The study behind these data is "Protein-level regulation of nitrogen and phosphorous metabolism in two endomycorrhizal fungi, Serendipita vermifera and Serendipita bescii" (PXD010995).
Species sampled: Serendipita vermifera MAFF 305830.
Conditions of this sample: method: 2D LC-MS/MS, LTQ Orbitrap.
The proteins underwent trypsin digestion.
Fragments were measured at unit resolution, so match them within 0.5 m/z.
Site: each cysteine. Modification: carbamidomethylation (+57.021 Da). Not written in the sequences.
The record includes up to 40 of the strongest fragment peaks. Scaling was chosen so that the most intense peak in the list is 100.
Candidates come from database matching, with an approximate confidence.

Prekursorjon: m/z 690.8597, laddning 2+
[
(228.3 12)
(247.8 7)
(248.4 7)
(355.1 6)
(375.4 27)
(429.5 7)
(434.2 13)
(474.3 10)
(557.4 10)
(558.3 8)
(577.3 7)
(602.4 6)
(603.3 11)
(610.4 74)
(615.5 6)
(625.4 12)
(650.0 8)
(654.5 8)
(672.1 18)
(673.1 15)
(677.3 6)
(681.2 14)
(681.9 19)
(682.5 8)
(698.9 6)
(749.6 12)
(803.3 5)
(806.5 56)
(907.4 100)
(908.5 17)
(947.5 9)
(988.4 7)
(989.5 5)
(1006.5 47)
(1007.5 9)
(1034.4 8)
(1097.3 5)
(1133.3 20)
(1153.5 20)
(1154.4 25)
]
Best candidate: INFVTGDEASVTK
Estimated probability: 0.99
Modifications: none; Molecular formula: C60H97N15O22; Cleavages seen: 8 of 12; Protein match: Uncharacterized protein (M408DRAFT_62080, A0A0C2XUV3); Protein positions: 110-122; Observed mass: 1379.705 Da; Stretches of unproven order: I1-N2, D7-A9, T12-K13
Peak annotations: 228.3 [b2] | 248.4 [y2] | 375.4 [b3 or y7(2+)] | 434.2 [y4] | 474.3 [b4] | 557.4 [b5-H2O] | 577.3 [y11(2+)] | 615.5 [b6-NH3] | 625.4 [y12-H2O(2+)] | 681.9 [prec-H2O(2+)] | 749.6 [y7] | 806.5 [y8] | 907.4 [y9] | 908.5 [y9 iso1] | 947.5 [b9] | 988.4 [y10-H2O] | 1006.5 [y10] | 1007.5 [y10 iso1] | 1034.4 [b10] | 1133.3 [b11] | 1153.5 [y11]